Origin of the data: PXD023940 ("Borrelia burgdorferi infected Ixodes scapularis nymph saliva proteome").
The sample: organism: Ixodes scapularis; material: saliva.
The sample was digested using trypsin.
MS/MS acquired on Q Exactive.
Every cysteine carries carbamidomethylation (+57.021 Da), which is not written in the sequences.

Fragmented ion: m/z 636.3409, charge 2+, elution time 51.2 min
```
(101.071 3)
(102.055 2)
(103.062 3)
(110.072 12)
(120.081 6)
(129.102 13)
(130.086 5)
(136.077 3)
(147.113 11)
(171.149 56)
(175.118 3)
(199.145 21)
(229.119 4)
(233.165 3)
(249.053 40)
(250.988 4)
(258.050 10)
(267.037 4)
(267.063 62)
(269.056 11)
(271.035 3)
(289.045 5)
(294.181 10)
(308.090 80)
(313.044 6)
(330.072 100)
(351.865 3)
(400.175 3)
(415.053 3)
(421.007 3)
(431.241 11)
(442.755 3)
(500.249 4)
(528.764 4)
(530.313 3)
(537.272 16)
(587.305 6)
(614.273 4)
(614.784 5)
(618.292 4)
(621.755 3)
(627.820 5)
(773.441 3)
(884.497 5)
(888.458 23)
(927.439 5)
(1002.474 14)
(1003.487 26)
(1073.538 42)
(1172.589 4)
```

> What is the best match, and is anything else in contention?
VVGQDGSVVHFK - 99%

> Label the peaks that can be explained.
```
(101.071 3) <imm Q>
(102.055 2) <?>
(103.062 3) <?>
(110.072 12) <imm H>
(120.081 6) <imm F>
(129.102 13) <y1-H2O>
(130.086 5) <y1-NH3>
(136.077 3) <?>
(147.113 11) <y1>
(171.149 56) <a2>
(175.118 3) <?>
(199.145 21) <b2>
(229.119 4) <?>
(233.165 3) <?>
(249.053 40) <?>
(250.988 4) <?>
(258.050 10) <?>
(267.037 4) <?>
(267.063 62) <?>
(269.056 11) <?>
(271.035 3) <?>
(289.045 5) <?>
(294.181 10) <y2>
(308.090 80) <?>
(313.044 6) <?>
(330.072 100) <?>
(351.865 3) <?>
(400.175 3) <?>
(415.053 3) <?>
(421.007 3) <?>
(431.241 11) <y3>
(442.755 3) <?>
(500.249 4) <y9-NH3^2+>
(528.764 4) <y10-NH3^2+>
(530.313 3) <y4>
(537.272 16) <y10^2+>
(587.305 6) <?>
(614.273 4) <?>
(614.784 5) <?>
(618.292 4) <?>
(621.755 3) <?>
(627.820 5) <?>
(773.441 3) <?>
(884.497 5) <?>
(888.458 23) <y8>
(927.439 5) <?>
(1002.474 14) <?>
(1003.487 26) <?>
(1073.538 42) <y10>
(1172.589 4) <?>
```

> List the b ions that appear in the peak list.
b2.

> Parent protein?
Small ubiquitin-related modifier (8053043, B7PKS5, Ixodes scapularis), residues 19 to 30.

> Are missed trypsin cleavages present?
None were missed.